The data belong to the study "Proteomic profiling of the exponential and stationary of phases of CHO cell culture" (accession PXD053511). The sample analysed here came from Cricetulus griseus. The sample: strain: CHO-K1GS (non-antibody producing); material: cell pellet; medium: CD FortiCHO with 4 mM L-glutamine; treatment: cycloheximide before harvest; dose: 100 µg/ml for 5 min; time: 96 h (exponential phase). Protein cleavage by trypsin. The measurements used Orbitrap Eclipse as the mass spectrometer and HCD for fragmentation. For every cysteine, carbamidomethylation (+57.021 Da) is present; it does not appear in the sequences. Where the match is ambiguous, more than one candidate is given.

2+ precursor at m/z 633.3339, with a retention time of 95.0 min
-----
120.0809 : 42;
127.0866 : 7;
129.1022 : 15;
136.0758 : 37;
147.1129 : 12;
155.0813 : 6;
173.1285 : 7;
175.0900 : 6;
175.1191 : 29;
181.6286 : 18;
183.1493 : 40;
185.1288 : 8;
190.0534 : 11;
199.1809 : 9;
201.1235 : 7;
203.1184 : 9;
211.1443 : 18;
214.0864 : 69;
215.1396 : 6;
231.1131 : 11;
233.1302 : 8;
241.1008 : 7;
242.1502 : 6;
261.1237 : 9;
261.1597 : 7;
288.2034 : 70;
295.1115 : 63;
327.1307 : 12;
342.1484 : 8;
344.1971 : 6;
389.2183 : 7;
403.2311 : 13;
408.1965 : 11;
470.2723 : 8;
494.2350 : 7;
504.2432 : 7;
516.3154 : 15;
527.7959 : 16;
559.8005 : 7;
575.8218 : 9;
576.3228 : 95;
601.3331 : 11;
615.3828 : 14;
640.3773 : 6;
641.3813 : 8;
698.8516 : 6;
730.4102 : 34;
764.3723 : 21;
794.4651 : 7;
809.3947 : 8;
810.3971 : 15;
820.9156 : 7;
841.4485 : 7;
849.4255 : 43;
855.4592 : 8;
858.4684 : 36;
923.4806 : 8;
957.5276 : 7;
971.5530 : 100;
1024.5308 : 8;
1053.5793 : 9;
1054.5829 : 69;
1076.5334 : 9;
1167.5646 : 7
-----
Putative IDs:
#1 FM(ox)LQDVLDLR [0.65]
#2 FM(ox)LQDVIDLR [0.30]
Neutral mass: 1264.653 Da
Matched peaks (first sequence):
- F immonium, 120.0809
- y1, 175.1191
- b2-CH4SO, 231.1131
- y2, 288.2034
- b2, 295.1115
- b3-CH4SO, 344.1971
- y3, 403.2311
- b3, 408.1965
- y4, 516.3154
- y9-CH4SO²⁺, 527.7959
- y9²⁺, 559.8005
- prec-CH4SO²⁺, 601.3331
- y5, 615.3828
- y6, 730.4102
- y7-NH3, 841.4485
- y7, 858.4684
- y8, 971.5530